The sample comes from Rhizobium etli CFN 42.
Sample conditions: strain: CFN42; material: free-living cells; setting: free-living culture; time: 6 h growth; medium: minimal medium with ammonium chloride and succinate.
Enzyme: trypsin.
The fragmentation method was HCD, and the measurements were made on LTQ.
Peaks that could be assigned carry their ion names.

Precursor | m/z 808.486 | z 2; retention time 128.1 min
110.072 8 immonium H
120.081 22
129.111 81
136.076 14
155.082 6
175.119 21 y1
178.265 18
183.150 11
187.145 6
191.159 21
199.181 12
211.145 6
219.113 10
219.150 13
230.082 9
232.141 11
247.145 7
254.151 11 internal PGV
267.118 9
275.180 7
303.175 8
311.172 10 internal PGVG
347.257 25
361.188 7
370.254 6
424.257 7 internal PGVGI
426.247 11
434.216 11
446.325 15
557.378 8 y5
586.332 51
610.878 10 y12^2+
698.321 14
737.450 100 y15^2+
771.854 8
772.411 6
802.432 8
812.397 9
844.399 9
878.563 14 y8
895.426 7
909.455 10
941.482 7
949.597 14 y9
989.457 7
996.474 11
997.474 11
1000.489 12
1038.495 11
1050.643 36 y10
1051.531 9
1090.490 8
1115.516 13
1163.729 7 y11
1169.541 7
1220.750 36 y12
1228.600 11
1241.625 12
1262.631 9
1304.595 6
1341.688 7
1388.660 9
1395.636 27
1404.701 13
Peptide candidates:
1) AAPGVGITAAHIGVLLR (99%)
Mods: none; Molecular formula: C73H126N22O19; Calculated monoisotopic mass: 1614.9570 Da; Intensity explained: 30%; Bond coverage: 8 of 16; Taxon: Rhizobium etli; Residues whose order the peaks leave open: P3-V5, A10-I12, G13-L16